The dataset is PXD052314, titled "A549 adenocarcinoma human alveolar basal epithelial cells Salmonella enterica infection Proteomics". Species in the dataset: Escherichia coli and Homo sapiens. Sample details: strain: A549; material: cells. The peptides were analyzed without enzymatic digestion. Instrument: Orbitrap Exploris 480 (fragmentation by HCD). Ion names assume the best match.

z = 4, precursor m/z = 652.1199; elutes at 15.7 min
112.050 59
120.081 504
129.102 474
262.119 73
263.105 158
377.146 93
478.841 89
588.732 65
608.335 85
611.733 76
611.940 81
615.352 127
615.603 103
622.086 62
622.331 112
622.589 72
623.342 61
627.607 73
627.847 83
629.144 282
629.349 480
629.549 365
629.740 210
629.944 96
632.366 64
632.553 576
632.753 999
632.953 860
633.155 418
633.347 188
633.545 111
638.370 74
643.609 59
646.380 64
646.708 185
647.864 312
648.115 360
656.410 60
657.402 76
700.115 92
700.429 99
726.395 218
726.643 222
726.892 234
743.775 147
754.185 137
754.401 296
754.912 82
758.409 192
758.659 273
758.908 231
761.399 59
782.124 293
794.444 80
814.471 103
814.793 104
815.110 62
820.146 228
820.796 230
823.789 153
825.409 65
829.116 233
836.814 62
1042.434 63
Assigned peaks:
- 478.84: y8^2
- 656.41: y11^2 +PEE
- 657.40: y17^3
- 743.78: y19^3 +MK
- 782.12: y20^3 +D
- 615.35: y21^4 +N
- 262.12: b2 +FN
- 377.15: b3 +D
- 825.41: b14^2
- 647.86: precursor-NH3^4
- 120.08: immonium F
- 615.60: y21^4 13C
- 648.12: precursor-NH3^4 13C
Match: FNDMKVRKSSTPEEVKKRKKAV - 0.90
Modifications: none | Precursor error: -1.1 ppm | Bond coverage: 6 of 21 | Species: Homo sapiens